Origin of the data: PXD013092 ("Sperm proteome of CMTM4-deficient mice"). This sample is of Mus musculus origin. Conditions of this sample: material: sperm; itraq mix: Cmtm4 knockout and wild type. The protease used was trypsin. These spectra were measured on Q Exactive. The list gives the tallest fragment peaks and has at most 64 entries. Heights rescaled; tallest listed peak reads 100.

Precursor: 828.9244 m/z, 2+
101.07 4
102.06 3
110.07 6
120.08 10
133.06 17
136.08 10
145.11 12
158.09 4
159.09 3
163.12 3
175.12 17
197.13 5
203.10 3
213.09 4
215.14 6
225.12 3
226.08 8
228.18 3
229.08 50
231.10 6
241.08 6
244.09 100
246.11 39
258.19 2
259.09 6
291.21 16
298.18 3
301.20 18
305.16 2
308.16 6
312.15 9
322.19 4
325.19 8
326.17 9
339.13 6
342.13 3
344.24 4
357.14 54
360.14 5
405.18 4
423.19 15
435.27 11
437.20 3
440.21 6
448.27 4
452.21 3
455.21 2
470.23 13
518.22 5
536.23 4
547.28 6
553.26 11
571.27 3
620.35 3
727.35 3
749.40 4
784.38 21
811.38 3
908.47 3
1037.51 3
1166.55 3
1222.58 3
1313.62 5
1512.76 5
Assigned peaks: y1 at 175.12, cleaved tag at 145.11, y3 at 435.27, imm F at 120.08, y10 at 1313.62, b5 at 749.40, y1-NH3 at 158.09, y2 at 322.19, b2 at 344.24, y7 at 908.47, imm E at 102.06, y8 at 1037.51, y9 at 1166.55, b4 at 620.35, b9 at 1222.58, y2-NH3 at 305.16
ID: AK(itraq4)FEELNMDLFR
Conf.: medium, 80%
Alternatives: none close